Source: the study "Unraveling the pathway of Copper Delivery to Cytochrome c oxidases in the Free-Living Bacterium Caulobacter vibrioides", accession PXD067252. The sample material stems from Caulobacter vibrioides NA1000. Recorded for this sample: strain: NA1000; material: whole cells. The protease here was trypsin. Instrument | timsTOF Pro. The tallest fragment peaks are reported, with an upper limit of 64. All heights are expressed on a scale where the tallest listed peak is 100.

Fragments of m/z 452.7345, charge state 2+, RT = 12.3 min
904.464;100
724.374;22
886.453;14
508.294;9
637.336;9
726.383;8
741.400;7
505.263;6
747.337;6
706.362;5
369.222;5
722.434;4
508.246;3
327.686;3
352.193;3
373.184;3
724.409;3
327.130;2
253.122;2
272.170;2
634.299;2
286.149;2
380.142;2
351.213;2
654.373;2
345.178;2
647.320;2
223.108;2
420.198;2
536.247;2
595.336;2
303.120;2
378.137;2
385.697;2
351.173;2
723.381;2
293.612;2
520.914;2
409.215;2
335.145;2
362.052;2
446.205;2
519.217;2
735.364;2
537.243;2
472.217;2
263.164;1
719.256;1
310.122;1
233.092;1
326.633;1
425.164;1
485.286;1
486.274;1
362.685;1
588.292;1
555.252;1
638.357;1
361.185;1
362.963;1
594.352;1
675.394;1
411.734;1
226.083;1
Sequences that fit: {"YSERPPR": "99%"}
Modified residues: none
Molecular formula: C39H61N13O12
Precursor error: -2.0 ppm
Intensity explained: 63%
Organism: Caulobacter vibrioides
Explained peaks: 904.464 is prec, 724.374 is y6-NH3, 508.294 is y4-NH3, 637.336 is y5-NH3, 741.400 is y6, 369.222 is y3, 508.246 is a4, 327.686 is y5++, 352.193 is y3-NH3, 272.170 is y2, 380.142 is b3, 351.213 is y3-H2O, 654.373 is y5, 223.108 is a2, 536.247 is b4, 723.381 is y6-H2O, 519.217 is b4-NH3, 263.164 is y4++, 233.092 is b2-H2O, 362.685 is y6-NH3++